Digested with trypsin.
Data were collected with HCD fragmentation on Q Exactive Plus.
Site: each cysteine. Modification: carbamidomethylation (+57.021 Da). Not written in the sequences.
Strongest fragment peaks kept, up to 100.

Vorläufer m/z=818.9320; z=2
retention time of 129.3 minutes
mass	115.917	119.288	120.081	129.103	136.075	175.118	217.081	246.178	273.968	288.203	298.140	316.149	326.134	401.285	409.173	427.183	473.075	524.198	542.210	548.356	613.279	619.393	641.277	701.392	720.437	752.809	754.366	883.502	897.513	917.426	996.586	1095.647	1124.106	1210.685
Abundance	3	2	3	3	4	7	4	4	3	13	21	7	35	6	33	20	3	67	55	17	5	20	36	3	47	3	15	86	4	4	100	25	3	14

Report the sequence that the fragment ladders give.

The precursor appears at m/z 818.9320 with charge 2+; its neutral mass is 1635.849 Da.

The y series is read from the C-terminus and starts from water plus a proton (19.018):
y1 175.118: +156.100 = R
y2 288.203: +113.085 = L/I
y3 401.285: +113.082 = L/I
y4 548.356: +147.071 = F
y5 619.393: +71.037 = A
y6 720.437: +101.044 = T
y7 883.502: +163.065 = Y
y8 996.586: +113.084 = L/I
y9 1095.647: +99.061 = V
y10 1210.685: +115.038 = D
Subtracting the last y ion from MH+: 426.17 = a gap, not read here

With a proton (1.007) as the starting point, the b ladder from the N-terminus reads:
b? 326.134: +325.127 = a gap, not read here
b? 427.183: +101.049 = T
b? 542.210: +115.027 = D
b? 641.277: +99.067 = V
b? 754.366: +113.089 = L/I
b? 917.426: +163.060 = Y

These steps get as far as [gap 325.127]TDVLYTAFLLR, leaving the gaps open. Any L could be I.

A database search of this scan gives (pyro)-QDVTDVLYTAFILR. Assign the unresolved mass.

The gap of 325.127 is (pyro)-QDV, calculated 325.127.
Calculated mass 1635.851 Da; observed 1635.849 Da.

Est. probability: 99%
Interpreted peaks: 175.118 (y(1)), 288.203 (y(2)), 401.285 (y(3)), 548.356 (y(4)), 619.393 (y(5)), 720.437 (y(6)), 883.502 (y(7)), 996.586 (y(8)), 1095.647 (y(9)), 1210.685 (y(10)), 326.134 (b(3)), 427.183 (b(4)), 542.210 (b(5)), 641.277 (b(6)), 754.366 (b(7)), 917.426 (b(8)), 409.173 (b(4)-H2O), 524.198 (b(5)-H2O), 298.140 (a(3)), 613.279 (a(6)), 217.081 (internal TD), 316.149 (internal DVT), 120.081 (imm(F)), 136.075 (imm(Y))